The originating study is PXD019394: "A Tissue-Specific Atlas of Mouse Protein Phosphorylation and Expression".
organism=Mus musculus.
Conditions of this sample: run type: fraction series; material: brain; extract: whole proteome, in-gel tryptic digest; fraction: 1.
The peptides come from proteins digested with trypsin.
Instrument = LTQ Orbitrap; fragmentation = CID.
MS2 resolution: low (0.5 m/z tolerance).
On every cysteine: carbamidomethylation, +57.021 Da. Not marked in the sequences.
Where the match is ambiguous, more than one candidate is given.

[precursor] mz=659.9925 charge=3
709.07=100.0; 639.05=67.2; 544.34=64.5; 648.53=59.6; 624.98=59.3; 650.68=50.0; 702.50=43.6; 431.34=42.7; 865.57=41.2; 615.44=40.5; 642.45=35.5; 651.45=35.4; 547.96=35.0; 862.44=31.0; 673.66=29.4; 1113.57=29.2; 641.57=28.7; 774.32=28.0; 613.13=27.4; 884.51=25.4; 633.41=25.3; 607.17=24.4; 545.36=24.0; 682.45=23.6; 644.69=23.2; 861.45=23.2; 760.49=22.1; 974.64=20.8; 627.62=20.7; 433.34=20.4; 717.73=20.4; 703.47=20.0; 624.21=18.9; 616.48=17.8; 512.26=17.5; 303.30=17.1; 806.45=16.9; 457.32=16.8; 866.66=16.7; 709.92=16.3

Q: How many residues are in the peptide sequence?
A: 18 residues long.

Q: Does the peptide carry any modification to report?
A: Nope.

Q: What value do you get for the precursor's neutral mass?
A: M = (m/z − 1.00728) × 3 = 1976.956 Da.

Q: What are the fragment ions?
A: y2 at 303.30, y3 at 431.34, y4 at 544.34, y5 at 615.44, y6 at 702.50, y7 at 865.57, y7++ at 433.34, y9++ at 547.96, y15++ at 861.45, b7 at 642.45, b9 at 884.51, b11 at 1113.57, b12++ at 639.05, b13++ at 682.45, b15++ at 774.32, b13-H2O++ at 673.66, b14-H2O++ at 709.07, y4 isotope at 545.36, y5 isotope at 616.48, y6 isotope at 703.47, y7 isotope at 866.66

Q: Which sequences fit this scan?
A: AGQAQADLETQYSALQQR
Match confidence: very high, 99%